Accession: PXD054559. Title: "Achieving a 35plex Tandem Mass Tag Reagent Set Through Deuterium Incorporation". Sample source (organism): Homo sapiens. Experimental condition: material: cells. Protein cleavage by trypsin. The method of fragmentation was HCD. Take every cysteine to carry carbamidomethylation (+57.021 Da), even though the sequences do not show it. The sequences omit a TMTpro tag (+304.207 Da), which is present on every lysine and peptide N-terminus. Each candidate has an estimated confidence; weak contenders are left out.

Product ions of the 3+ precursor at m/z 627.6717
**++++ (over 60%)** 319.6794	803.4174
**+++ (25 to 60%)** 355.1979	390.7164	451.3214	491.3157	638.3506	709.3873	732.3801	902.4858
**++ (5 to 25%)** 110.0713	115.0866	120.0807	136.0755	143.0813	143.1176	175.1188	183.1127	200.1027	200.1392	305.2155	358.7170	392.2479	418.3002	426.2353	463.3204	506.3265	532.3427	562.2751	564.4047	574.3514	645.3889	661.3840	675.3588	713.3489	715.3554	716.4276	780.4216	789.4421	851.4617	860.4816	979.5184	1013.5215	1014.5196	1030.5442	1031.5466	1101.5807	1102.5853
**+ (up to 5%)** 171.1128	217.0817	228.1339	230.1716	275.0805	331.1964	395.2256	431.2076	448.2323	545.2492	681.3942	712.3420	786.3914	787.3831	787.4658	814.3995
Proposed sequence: SVM(ox)AAAQVAGLNCLR
Probability correct: 0.99
Next best: none close
Mods: oxidation on M3
Share of listed intensity explained: 61%
Bond coverage: 13 of 14
Protein: Heat shock 70 kDa protein 4L (HSPA4L, O95757)
Protein positions: 155-169
Taxon: Homo sapiens
Fragment assignments:
115.0866 → int. AA-CO
143.0813 → int. AA
143.1176 → int. VA-CO
171.1128 → int. VA
175.1188 → y1
200.1027 → int. AQ
200.1392 → int. QV-CO
228.1339 → int. QV
275.0805 → int. NC
305.2155 → whole tag
392.2479 → b1
431.2076 → y3-NH3
448.2323 → y3
463.3204 → a2
491.3157 → b2
545.2492 → y4-NH3
562.2751 → y4
574.3514 → b3-CH4SO
638.3506 → b3
645.3889 → b4-CH4SO
675.3588 → y5
681.3942 → a4
709.3873 → b4
715.3554 → y6-NH3
716.4276 → b5-CH4SO
732.3801 → y6
780.4216 → b5
786.3914 → y7-NH3
787.4658 → b6-CH4SO
803.4174 → y7
851.4617 → b6
902.4858 → y8
979.5184 → b7
1013.5215 → y9-NH3
1014.5196 → y9-NH3 13C
1030.5442 → y9
1031.5466 → y9 13C
1101.5807 → y10
1102.5853 → y10 13C